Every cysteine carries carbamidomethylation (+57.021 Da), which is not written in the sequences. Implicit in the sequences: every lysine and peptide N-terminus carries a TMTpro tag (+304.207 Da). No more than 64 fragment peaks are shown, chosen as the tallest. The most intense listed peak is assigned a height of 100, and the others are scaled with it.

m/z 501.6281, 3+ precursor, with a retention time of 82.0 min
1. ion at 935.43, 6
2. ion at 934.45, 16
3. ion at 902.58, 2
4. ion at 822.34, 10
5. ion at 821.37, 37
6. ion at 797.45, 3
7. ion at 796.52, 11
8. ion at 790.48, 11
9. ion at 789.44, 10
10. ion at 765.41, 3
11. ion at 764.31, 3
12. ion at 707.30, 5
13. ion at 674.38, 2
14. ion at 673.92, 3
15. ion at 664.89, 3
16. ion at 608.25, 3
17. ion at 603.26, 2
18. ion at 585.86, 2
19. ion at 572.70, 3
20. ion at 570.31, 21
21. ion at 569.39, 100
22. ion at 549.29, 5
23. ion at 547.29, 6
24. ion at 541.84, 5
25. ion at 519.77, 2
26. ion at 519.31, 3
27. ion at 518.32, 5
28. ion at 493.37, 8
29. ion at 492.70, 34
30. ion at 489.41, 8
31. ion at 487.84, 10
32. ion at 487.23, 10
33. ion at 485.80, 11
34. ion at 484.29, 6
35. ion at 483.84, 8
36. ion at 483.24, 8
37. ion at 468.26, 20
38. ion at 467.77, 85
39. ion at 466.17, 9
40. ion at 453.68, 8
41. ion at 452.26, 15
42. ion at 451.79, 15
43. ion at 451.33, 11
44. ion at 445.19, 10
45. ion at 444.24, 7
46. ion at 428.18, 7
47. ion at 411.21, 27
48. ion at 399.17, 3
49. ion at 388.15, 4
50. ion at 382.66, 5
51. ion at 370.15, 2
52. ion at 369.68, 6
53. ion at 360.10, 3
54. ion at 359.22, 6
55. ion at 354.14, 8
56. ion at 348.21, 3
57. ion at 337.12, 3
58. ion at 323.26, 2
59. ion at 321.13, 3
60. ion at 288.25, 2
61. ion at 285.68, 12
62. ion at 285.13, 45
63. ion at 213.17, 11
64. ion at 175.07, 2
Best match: ELCGGLPLALR (possible) or ELCGGLPLAIR (possible)
Leucine and isoleucine cannot be told apart here.
Measured neutral mass: 1501.862 Da
Marked peaks, assuming the first: 175.07 is y1, 285.13 is y5++, 288.25 is y2, 359.22 is y3, 411.21 is b5++, 467.77 is b6++, 547.29 is b2, 569.39 is y5, 570.31 is y5 isotope, 664.89 is b10++, 707.30 is b3, 764.31 is b4, 796.52 is y8, 797.45 is y8 isotope, 821.37 is b5, 822.34 is b5 isotope, 934.45 is b6, 935.43 is b6 isotope

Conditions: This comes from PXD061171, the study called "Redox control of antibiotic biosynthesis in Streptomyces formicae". Organism(s): Streptomyces formicae. Sample conditions: material: whole-cell biomass; medium: SFM agar; time: 5 days growth. Digestion protease: trypsin. The peptide ions were fragmented by CID; the mass spectrometer was Orbitrap Eclipse. Fragments were measured at unit resolution, so match them within 0.5 m/z.